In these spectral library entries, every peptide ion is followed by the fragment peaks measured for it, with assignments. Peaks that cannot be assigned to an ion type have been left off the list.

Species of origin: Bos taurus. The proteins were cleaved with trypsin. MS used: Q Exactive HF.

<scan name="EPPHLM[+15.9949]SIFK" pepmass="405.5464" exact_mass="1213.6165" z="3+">
<peak_mz>84.045 84.081 86.097 102.055 110.071 120.081 129.102 130.086 147.113 207.124 209.092 235.118 251.150 276.171 294.181 407.265 414.242 443.199 446.241 462.769 485.761 494.297 494.767 556.287 577.336 582.274 641.333 657.331 690.416 754.416 891.476</peak_mz>
<height>31 34 70 10 28 48 48 38 63 21 99 82 12 10 60 9 46 20 89 44 19 26 100 29 11 8 12 11 28 39 10</height>
<label>"E-H2O immonium" "K-NH3 immonium" "L/I immonium" "a1" "H immonium" "F immonium" "y1-H2O" "y1-NH3" "y1" "int. PH-CO" "b2-H2O" "int. PH" "int. HL" "y2-H2O" "y2" "y3" "y7-CH4SO 2+" "b4-H2O" "y7 2+" "y8-CH4SO 2+" "y8-H2O 2+" "y4" "y8 2+" "b5-H2O" "y5-CH4SO" "int. PHLM[+15.9949]S" "y5" "b6-CH4SO" "y6-CH4SO" "y6" "y7"</label>
</scan>
P(correct): 0.99